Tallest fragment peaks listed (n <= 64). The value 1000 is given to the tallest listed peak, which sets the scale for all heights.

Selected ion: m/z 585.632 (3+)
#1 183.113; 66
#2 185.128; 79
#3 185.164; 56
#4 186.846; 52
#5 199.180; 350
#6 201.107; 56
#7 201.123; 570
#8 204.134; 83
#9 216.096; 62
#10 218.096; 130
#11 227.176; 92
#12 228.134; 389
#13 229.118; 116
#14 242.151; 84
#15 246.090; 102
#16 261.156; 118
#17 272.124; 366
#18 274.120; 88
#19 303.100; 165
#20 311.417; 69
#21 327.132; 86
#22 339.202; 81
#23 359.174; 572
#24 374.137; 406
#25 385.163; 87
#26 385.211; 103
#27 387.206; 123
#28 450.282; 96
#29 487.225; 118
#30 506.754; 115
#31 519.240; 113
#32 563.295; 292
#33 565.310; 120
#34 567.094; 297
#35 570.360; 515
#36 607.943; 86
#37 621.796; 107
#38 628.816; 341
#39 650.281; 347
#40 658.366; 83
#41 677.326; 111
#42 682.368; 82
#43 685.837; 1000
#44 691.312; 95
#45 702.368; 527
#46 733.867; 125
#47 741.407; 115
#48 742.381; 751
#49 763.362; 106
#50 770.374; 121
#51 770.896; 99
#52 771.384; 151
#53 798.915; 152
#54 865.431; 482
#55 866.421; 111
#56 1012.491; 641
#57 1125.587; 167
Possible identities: {"(carb)-DIINMLFYHDRFK": "99%"}
Modifications: carbamylation on the N-terminus; From protein: Glycogen phosphorylase, liver form (PYGL, P06737); Location: 761-773; Taxon: Homo sapiens; Precursor neutral mass: 1753.874 Da; Residues whose order the peaks leave open: R11-K13
Assignments: int. II-CO 199.180, int. NM-CO 218.096, int. II 227.176, int. IN 228.134, int. NM 246.090, b2 272.124, int. INM 359.174, b3 385.211, y3 450.282, y7++ 506.754, y8++ 563.295, y4 565.310, y9++ 628.816, y10-NH3++ 677.326, y10++ 685.837, y5 702.368, y11-NH3++ 733.867, y11++ 742.381, y12++ 798.915, y6 865.431, y7 1012.491, y8 1125.587

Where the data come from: Source species: Homo sapiens. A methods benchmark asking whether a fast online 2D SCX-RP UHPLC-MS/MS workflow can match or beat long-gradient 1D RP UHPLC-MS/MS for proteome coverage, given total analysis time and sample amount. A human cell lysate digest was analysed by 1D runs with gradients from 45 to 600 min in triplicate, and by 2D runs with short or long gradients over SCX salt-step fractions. Recorded for this sample: material: cell lysate tryptic digest; method: 1D RP UHPLC-MS/MS, 600 min gradient. Digestion of the proteins employed trypsin. Fragmentation was done with HCD.